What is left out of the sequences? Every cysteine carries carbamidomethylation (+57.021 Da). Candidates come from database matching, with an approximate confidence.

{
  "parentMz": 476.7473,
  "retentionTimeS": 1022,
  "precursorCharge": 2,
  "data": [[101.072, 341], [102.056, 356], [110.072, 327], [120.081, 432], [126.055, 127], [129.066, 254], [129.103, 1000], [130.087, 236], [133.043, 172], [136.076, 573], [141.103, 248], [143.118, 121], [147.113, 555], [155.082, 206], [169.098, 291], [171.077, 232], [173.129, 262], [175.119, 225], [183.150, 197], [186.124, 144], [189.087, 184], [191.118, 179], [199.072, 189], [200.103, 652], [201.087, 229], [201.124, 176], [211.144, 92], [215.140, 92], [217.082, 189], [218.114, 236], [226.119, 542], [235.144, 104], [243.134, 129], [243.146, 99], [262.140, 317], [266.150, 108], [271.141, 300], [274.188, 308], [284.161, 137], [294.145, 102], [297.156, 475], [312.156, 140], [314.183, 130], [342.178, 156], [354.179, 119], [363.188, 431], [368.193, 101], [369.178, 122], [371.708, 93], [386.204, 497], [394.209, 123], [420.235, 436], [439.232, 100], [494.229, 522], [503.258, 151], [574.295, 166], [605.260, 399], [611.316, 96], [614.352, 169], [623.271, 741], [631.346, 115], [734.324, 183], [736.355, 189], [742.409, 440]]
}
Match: GAAAAPQPAQA - 0.99
Modified residues: none; Monoisotopic mass: 951.4774 Da; Error: +2.8 ppm; Bond coverage: 7 of 10; Protein match: Ribosomal protein L37 (LOC116297128, A0A6P8I926); Position in protein: 91-101; Observed mass: 951.480 Da; Order not fixed by the main ion series: G1-A2, P8-A9, Q10-A11
Ions assigned:
  101.072 a2
  129.066 b2
  200.103 b3
  201.087 y2-NH3
  218.114 y2
  243.146 a4
  271.141 b4
  314.183 a5
  342.178 b5
  368.193 y4-H2O
  369.178 y4-NH3
  386.204 y4
  439.232 b6
  611.316 y6

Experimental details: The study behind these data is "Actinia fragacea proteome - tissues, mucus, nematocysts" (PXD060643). The sample was prepared from Actinia fragacea. Proteolysis was carried out with trypsin. The instrument was Q Exactive HF, and the fragmentation method was HCD.